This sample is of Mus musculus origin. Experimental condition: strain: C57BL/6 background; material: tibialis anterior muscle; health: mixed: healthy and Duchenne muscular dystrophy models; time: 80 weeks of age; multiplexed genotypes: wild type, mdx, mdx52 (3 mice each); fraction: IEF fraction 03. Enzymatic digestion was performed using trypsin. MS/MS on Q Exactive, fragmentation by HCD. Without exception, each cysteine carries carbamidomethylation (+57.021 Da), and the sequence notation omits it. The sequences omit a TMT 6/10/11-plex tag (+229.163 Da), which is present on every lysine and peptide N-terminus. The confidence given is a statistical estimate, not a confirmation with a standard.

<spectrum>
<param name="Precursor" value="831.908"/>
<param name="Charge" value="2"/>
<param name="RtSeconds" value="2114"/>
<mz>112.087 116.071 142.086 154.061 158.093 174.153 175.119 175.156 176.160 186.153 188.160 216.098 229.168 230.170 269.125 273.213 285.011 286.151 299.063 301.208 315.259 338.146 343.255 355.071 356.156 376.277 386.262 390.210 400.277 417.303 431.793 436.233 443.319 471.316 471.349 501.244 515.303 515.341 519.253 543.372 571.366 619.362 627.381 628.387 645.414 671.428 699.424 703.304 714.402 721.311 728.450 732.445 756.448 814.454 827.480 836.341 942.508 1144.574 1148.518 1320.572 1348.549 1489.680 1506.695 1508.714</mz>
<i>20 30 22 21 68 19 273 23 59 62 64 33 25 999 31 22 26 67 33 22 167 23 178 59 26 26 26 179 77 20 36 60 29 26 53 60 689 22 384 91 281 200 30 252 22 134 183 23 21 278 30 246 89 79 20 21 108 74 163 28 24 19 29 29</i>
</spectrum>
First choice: LGDLQADSDESQR (confident)
Elemental formula: C64[13C]4H112N19[15N]O28; Cleavages seen: 10 of 12; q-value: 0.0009; From protein: Unconventional myosin-XVIIIa (Myo18a, Q9JMH9); Location: 1407-1419; Taxon: Mus musculus; Precursor neutral mass: 1661.801 Da; Order not fixed by the main ion series: S8-D9, S11-Q12
Ion assignments: imm(R-17) = 112.087, y1-17 = 158.093, y1 = 175.119, int. SQ = 216.098, cleaved tag = 230.170, y2-17 = 286.151, a1 = 315.259, b1 = 343.255, y3 = 390.210, b2 = 400.277, y4-18 = 501.244, b3 = 515.303, y4 = 519.253, b4 = 628.387, y6-18 = 703.304, y6 = 721.311, a5 = 728.450, b5 = 756.448, b6 = 827.480, y7 = 836.341, b7 = 942.508, b9 = 1144.574, y10 = 1148.518, y12 = 1320.572